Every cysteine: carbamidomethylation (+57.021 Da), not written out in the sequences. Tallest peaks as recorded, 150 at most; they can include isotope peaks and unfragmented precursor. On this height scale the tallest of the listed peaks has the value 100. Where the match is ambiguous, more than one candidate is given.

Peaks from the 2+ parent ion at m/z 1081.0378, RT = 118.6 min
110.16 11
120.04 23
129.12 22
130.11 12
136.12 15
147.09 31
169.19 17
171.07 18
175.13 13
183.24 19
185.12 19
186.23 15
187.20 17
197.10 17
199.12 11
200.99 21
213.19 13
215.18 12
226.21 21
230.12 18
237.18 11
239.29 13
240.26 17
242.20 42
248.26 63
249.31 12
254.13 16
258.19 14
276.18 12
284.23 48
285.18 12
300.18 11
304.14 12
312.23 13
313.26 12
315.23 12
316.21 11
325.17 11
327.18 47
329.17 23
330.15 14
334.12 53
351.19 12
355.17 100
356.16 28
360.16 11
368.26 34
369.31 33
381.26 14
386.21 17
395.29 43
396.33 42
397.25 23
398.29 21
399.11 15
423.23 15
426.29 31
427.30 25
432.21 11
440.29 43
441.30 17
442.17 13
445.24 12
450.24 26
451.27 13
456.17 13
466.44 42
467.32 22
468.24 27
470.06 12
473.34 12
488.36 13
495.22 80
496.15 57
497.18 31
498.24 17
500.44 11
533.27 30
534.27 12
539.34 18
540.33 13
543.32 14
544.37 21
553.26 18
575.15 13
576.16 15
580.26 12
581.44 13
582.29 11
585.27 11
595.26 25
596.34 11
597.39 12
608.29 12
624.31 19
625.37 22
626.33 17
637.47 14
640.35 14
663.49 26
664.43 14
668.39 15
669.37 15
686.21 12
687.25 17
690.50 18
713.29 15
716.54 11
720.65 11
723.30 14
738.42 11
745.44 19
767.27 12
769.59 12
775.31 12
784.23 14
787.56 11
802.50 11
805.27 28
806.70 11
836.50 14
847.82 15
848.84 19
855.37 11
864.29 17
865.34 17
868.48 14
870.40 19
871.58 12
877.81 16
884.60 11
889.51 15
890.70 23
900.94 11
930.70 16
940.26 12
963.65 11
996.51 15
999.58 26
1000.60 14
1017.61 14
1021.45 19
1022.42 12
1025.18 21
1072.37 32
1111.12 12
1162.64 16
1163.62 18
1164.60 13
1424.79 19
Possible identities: {"LGLALAEDEIDYLQEAFTK + a sodium ion in place of a proton (+21.982 Da) (site open)": "probable, 90%"}
Fragment annotation: 120.04 is imm(F), 129.12 is y1-H2O, 136.12 is imm(Y), 147.09 is y1, 171.07 is b2, 248.26 is y2, 284.23 is b3, 355.17 is b4, 356.16 is b4 isotope, 395.29 is y3, 440.29 is a5, 466.44 is y4, 468.24 is b5, 539.34 is b6, 595.26 is y5, 596.34 is y5 isotope, 640.35 is a7, 668.39 is b7, 723.30 is y6, 836.50 is y7, 999.58 is y8, 1000.60 is y8 isotope, 1072.37 is prec-H2O++, 1162.64 is b11

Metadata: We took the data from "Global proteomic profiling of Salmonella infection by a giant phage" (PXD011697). Sample conditions: organism: Salmonella enterica serovar Typhimurium; material: cells; medium: M9CA medium with glucose. Digested with trypsin. What were the spectra measured on? Orbitrap Fusion Lumos. Expect fragment mass errors of up to 0.5 m/z.